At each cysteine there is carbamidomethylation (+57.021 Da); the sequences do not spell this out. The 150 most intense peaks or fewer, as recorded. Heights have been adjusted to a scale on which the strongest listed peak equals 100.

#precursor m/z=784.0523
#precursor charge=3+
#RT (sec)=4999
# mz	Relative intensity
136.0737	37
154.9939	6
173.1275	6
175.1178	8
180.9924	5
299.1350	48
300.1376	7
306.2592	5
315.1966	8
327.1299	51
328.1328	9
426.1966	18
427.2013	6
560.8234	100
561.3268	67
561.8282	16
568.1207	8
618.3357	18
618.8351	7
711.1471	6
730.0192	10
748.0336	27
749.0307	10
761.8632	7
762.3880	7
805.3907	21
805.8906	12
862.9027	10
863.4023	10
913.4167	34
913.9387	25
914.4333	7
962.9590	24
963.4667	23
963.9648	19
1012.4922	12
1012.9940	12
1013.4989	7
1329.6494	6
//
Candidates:
- YYVVTDSGDDDPINPRPGTLR, probability 90%
Mods: none
Calculated mass: 2349.1237 Da
Explained intensity: 80%
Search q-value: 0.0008
Explained peaks: {"136.0737": "imm(Y)", "175.1178": "y1", "299.1350": "a2", "300.1376": "a2 13C", "327.1299": "b2", "328.1328": "b2 13C", "426.1966": "b3", "427.2013": "b3 13C", "560.8234": "y10^2", "561.3268": "y10^2 13C", "561.8282": "y10^2 13C2", "618.3357": "y11^2", "618.8351": "y11^2 13C", "805.3907": "y15^2", "805.8906": "y15^2 13C", "862.9027": "y16^2", "863.4023": "y16^2 13C", "913.4167": "y17^2", "962.9590": "y18^2", "963.4667": "y18^2 13C", "963.9648": "y18^2 13C2", "1012.4922": "y19^2", "1012.9940": "y19^2 13C", "1013.4989": "y19^2 13C2"}

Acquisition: The study identifies Nicotiana benthamiana proteins that bind RNA fragments or signal sequences involved in selective small-RNA accumulation. RNA baits were used to trap interacting proteins, which were then identified by LC-MS/MS. Recorded for this sample: organism: Nicotiana benthamiana. Digestion was done with trypsin. Fragmentation was carried out by HCD, with Orbitrap Exploris 480 as the instrument.